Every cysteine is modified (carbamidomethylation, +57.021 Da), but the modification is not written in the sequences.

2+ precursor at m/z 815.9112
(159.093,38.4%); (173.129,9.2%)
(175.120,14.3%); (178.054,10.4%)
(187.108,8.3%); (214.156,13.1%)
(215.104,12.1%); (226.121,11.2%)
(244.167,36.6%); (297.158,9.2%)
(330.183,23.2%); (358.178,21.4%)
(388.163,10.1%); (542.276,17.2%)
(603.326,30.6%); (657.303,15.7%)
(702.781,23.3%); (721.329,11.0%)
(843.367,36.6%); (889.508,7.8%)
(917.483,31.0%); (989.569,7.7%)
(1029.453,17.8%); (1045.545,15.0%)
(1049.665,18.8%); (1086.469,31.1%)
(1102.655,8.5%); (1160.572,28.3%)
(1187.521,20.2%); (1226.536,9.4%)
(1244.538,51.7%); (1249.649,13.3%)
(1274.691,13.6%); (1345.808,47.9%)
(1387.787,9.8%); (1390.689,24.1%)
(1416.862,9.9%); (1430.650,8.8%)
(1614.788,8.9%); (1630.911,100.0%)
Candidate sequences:
1) N[Ammonia-loss]FILDQTNVSAAAQR (toss-up)
Assigned peaks: 175.12 (y1) | 330.18 (a3) | 358.18 (b3) | 603.33 (y6) | 917.48 (y9) | 1045.55 (y10) | 1160.57 (y11)

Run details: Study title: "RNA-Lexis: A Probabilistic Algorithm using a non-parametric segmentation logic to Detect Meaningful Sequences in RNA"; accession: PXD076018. The sample was obtained from Homo sapiens. The sample was digested using trypsin. Instrument for these spectra: Orbitrap Exploris 480. Fragments with a clear isotope pattern were recalculated as singly charged ions.